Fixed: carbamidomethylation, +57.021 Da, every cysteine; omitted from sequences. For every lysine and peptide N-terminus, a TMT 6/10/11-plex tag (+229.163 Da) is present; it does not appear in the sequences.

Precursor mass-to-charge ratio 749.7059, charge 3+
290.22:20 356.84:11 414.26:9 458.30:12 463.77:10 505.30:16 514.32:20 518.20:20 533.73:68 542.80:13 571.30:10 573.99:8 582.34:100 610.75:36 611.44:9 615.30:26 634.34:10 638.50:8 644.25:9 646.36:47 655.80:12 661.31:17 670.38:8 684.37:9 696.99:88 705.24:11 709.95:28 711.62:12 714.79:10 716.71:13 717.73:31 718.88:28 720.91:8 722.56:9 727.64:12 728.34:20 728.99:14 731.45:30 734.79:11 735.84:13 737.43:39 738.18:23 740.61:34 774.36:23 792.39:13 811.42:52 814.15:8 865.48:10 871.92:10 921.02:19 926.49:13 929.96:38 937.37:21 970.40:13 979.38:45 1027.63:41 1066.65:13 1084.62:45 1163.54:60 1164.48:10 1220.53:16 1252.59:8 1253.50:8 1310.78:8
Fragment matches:
290.22	y2
518.20	y4
646.36	y5
774.36	y6
937.37	y7
1163.54	y9
582.34	y9++
1220.53	y10
610.75	y10++
661.31	y11++
414.26	b2
615.30	b5
811.42	b7
926.49	b8
1027.63	b9
514.32	b9++
1084.62	b10
542.80	b10++
1310.78	b12
655.80	b12++
737.43	b13++
929.96	b16++
979.38	b17++
505.30	b9-H2O++
728.34	b13-H2O++
792.39	b14-H2O++
921.02	b16-H2O++
533.73	y8++ or b10-H2O++
1066.65	y8 or b10-H2O
1164.48	y9 iso1
Best match: LASGGPVDTGPEYQQEVDR
Estimated confidence: 99%
PTMs: only the fixed ones | Chemical formula: C93[13C]4H152N25[15N]O35 | Theoretical neutral mass: 2246.1018 Da | Share of listed intensity explained: 62% | Bond coverage: 12 of 18 | Source protein: ATP synthase peripheral stalk subunit F6, mitochondrial (Atp5pf, P21571) | Organism: Rattus norvegicus | Residues the ladder does not order: L1-A2, S3-G5, P6-V7, P11-E12, D18-R19

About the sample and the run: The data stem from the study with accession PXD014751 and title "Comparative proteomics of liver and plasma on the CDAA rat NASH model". Organism: Rattus norvegicus. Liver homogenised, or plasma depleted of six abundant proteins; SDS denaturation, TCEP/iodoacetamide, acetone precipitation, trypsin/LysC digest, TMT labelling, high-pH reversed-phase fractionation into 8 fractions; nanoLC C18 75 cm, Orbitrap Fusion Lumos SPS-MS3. The sample: strain: Han Wistar (RjHan:WI); time: 12 weeks on diet; diet: CDAA and CSAA animals mixed in one TMT plex. The digesting enzyme was trypsin. MS2 spectra: CID, acquired on Orbitrap Fusion Lumos. MS2 resolution: low (0.5 m/z tolerance).